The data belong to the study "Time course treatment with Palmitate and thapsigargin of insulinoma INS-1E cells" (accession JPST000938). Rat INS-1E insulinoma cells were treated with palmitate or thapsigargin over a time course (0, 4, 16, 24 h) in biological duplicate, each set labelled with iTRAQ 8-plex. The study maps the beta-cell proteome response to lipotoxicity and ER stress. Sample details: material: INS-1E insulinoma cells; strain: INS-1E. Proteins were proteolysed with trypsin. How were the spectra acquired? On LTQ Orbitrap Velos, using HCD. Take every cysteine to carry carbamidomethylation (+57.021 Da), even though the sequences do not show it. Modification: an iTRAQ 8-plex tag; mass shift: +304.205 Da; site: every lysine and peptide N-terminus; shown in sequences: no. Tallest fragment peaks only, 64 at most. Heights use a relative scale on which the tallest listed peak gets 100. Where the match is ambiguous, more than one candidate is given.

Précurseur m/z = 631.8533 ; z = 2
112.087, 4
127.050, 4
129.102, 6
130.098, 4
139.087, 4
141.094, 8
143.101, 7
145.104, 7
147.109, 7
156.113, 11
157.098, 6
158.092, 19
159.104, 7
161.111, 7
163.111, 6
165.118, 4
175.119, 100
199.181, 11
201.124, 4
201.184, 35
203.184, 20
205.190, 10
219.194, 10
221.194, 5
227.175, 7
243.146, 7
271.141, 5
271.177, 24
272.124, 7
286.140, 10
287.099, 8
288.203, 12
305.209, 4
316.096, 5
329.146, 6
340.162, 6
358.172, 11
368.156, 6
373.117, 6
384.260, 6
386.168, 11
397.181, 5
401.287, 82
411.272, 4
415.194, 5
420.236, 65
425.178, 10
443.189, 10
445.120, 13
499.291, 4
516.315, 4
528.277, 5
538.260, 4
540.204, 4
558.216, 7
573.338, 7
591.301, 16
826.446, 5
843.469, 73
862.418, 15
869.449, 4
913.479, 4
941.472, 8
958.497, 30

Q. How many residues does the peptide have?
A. Its length is 10 residues.

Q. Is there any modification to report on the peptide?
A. Yes, as follows: deamidation on N1.

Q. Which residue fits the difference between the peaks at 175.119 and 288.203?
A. Delta = 113.084; match: leucine or isoleucine (L/I) (residue mass 113.084).

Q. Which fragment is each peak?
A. {"175.119": "y1", "288.203": "y2", "401.287": "y3", "516.315": "y4", "573.338": "y5", "843.469": "y9", "420.236": "b1", "591.301": "b4", "862.418": "b7", "158.092": "y1-NH3", "271.177": "y2-NH3", "384.260": "y3-NH3", "499.291": "y4-NH3", "826.446": "y9-NH3", "129.102": "internal GV-CO", "157.098": "internal GV", "199.181": "internal IL-CO", "227.175": "internal IL", "271.141": "internal GGGV", "272.124": "internal VGD", "286.140": "internal GDI", "329.146": "internal GVGD", "112.087": "imm R-NH3", "305.209": "tag ion"}

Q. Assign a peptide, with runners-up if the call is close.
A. N(+0.98)GGGVGDILR
Probability: 99%